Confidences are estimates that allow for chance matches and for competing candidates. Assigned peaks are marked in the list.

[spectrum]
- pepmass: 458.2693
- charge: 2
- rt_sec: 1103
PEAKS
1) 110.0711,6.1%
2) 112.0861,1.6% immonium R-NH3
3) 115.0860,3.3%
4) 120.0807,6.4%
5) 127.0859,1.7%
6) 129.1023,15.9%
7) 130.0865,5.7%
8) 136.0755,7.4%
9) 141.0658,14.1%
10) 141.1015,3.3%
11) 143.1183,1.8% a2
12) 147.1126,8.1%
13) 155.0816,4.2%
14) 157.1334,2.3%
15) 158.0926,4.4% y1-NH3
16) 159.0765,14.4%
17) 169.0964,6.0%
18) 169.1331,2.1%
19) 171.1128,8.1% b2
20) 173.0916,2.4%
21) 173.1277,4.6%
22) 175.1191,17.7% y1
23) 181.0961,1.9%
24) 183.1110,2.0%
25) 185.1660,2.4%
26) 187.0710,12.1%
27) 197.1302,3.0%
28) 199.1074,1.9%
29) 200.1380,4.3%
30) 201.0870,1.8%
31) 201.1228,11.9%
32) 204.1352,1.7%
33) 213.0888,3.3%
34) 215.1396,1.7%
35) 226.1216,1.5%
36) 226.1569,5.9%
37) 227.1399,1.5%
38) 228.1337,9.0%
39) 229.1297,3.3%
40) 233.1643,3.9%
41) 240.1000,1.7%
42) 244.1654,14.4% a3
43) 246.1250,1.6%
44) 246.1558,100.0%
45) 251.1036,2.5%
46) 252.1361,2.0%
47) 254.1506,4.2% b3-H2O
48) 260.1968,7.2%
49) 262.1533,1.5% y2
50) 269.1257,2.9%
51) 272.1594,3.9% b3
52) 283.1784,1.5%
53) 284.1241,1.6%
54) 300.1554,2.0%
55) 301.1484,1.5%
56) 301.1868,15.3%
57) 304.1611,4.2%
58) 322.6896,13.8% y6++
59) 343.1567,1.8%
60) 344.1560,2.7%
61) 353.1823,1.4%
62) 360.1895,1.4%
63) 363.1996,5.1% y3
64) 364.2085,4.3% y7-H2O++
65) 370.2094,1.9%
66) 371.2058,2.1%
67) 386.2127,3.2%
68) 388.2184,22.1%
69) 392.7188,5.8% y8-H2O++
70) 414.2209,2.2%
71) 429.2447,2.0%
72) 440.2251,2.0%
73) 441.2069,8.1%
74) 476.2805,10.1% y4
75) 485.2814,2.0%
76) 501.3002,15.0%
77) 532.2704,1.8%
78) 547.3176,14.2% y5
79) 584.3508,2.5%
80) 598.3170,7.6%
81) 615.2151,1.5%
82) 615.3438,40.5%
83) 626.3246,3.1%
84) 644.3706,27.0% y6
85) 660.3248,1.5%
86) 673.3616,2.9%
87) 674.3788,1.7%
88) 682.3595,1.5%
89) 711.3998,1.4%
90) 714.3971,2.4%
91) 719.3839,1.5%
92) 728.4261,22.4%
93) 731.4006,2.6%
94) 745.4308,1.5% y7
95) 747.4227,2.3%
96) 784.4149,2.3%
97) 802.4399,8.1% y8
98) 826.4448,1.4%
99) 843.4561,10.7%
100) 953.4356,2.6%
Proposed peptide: LGTPALTSR
Confidence in the match: 99%
Other candidates: none close
Modified residues: none; Calculated monoisotopic mass: 914.5185 Da; Share of listed intensity explained: 23%; Protein's organism: Bos taurus; Residues whose order the peaks leave open: none
Probable co-eluting peptide: ADINISGPK [z=2] - y1 147.1126, b2 187.0710, b3 300.1554, y3 301.1868, y4 388.2184, y5 501.3002, y6 615.3438, y7 728.4261, y8 843.4561

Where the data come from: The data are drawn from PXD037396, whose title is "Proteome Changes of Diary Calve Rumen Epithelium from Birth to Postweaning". The biological source of the sample is Bos taurus. Rumen epithelium ground in liquid nitrogen, lysed in urea buffer, reduced, alkylated, acetone precipitated, trypsin digested and C18 desalted. Label-free nanoLC-MS/MS on a C18 column with a Q Exactive HF, data-dependent top-40 HCD. Conditions of this sample: strain: Holstein; material: rumen epithelium. Digestion enzyme: trypsin. Tandem mass spectra were obtained on Q Exactive HF by means of HCD fragmentation.